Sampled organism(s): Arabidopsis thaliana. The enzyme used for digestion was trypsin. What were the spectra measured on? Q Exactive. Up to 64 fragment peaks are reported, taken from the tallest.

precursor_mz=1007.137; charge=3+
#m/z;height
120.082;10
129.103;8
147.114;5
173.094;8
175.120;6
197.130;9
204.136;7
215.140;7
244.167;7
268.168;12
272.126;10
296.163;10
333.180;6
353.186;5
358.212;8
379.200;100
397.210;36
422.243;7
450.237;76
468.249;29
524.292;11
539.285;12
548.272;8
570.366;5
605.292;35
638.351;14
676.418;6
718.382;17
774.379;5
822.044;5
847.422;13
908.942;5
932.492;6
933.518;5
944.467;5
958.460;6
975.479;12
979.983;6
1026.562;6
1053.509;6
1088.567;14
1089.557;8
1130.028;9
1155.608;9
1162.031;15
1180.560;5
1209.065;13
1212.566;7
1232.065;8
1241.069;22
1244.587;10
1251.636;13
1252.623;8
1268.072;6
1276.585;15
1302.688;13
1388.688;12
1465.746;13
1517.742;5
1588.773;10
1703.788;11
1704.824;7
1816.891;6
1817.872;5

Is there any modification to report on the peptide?
Yes. To report: cyclisation to pyroglutamate on the N-terminus, carbamidomethylation on C10 and oxidation on M11.

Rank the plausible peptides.
[-17.0265]-QAITAAGTGC[+57.0215]M[+15.9949]AALDAEHYLQEIGSQEGK
Match probability: 99%
Close rivals: none

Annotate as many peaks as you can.
379.200 is b4-H2O; 450.237 is b5-H2O; 397.210 is b4; 605.292 is y6; 468.249 is b5; 1241.069 is y23²⁺; 718.382 is y7; 1276.585 is y24²⁺; 1162.031 is y21²⁺; 1088.567 is y10; 1251.636 is y11; 847.422 is y8; 1209.065 is y23-CH4SO²⁺; 268.168 is a3; 1388.688 is y12; 539.285 is b6; 975.479 is y9; 1703.788 is y15; 1244.587 is y24-CH4SO²⁺; 296.163 is b3; 1588.773 is y14; 1130.028 is y21-CH4SO²⁺; 197.130 is internal IT-H2O; 129.103 is y1-H2O; 1232.065 is y23-H2O²⁺; 548.272 is y5; 173.094 is internal TA; 1212.566 is y22²⁺; 215.140 is internal IT; 204.136 is y2; 333.180 is y3; 1268.072 is y24-NH3²⁺; 958.460 is y9-NH3; 1816.891 is y16; 1053.509 is y19²⁺; 979.983 is y18²⁺; 944.467 is y17²⁺; 908.942 is y16²⁺; 147.114 is y1; 1180.560 is y22-CH4SO²⁺; 1517.742 is y13

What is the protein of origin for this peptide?
Thioredoxin reductase 2 (NTR2, Q39242), residues 353 to 381 (not unique: other genes encoding it, 2).

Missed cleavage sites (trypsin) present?
None were missed.

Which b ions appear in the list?
b3, b4, b5 and b6.

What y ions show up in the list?
y1, y2, y3, y5, y6, y7, y8, y9, y10, y11, y12, y13, y14, y15, y16, y17, y18, y19, y21, y22, y23 and y24.